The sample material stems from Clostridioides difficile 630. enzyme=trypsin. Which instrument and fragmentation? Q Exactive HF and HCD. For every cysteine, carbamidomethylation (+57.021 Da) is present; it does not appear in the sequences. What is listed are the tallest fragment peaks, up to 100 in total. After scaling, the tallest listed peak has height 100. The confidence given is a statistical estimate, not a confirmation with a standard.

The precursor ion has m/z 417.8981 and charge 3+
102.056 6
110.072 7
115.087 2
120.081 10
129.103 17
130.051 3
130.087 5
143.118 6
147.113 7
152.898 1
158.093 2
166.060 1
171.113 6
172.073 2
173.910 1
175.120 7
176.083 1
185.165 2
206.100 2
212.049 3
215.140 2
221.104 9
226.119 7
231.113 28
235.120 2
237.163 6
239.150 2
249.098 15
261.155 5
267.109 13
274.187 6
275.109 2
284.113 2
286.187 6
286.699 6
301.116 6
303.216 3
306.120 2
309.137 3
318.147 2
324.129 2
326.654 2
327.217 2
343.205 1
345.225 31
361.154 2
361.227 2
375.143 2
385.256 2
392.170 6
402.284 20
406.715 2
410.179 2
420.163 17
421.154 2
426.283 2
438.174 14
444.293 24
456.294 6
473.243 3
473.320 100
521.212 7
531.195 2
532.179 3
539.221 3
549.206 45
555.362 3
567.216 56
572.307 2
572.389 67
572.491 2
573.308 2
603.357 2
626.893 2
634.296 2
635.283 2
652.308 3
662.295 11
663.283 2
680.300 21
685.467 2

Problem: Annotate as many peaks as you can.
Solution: 147.113: y1 +K | 303.216: y2 +R | 402.284: y3 +V | 473.320: y4 +A | 237.163: y4++ | 572.389: y5 +V | 286.699: y5++ | 685.467: y6 +L | 267.109: b2 +EH | 324.129: b3 +G | 438.174: b4 +N | 567.216: b5 +E | 284.113: b5++ | 680.300: b6 +L | 129.103: y1-H2O | 130.087: y1-NH3 | 286.187: y2-NH3 | 385.256: y3-NH3 | 456.294: y4-NH3 | 555.362: y5-NH3 | 249.098: b2-H2O | 306.120: b3-H2O | 420.163: b4-H2O | 421.154: b4-NH3 | 549.206: b5-H2O | 275.109: b5-H2O++ | 662.295: b6-H2O | 663.283: b6-NH3 | 102.056: a1 | 410.179: a4 | 539.221: a5 | 652.308: a6 | 143.118: int. VA-CO | 171.113: int. VA | 172.073: int. GN | 301.116: int. GNE | 327.217: int. AVR | 426.283: int. VAVR | 110.072: H immonium

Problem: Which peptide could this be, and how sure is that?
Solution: EHGNELVAVRK (confidence 99%)

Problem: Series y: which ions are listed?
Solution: y1, y2, y3, y4, y5 and y6.

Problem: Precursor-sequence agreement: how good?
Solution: The error is -0.5 ppm relative to the theoretical m/z of 417.8983.

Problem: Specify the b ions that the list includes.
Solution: b2, b3, b4, b5 and b6.